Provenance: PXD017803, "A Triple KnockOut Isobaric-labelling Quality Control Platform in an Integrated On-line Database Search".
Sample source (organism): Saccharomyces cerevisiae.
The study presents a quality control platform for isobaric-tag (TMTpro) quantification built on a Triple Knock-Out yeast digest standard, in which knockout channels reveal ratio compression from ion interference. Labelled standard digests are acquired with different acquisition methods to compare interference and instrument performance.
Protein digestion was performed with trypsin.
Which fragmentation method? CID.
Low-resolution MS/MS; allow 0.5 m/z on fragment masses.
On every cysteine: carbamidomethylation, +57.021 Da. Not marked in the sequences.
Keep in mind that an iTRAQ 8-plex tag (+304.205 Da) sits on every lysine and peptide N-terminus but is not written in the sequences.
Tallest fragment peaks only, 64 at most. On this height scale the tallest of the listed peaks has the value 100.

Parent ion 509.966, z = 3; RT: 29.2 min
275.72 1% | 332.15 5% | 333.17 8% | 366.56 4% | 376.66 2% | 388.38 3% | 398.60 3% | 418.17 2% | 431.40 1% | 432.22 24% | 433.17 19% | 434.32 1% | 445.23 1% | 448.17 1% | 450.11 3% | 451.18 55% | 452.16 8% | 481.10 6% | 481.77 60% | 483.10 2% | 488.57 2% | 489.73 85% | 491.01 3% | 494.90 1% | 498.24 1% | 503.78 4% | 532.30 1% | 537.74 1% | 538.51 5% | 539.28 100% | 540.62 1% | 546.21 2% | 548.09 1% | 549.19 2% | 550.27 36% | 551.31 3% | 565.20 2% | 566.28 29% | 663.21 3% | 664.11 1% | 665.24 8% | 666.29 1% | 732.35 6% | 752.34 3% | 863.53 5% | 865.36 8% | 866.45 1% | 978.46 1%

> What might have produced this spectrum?
LQWMVDK
Assignment confidence: 0.99

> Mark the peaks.
y3^2 (333.17), y4^2 (398.60), b4^2 (432.22), y1 (451.18), y1 13C (452.16), b5^2 (481.77), b6^2 (539.28), y2 (566.28), y3 (665.24), y3 13C (666.29), b3 (732.35), b4 (863.53)

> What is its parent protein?
Glutamate--tRNA ligase, cytoplasmic (GUS1, P46655), residues 443 to 449.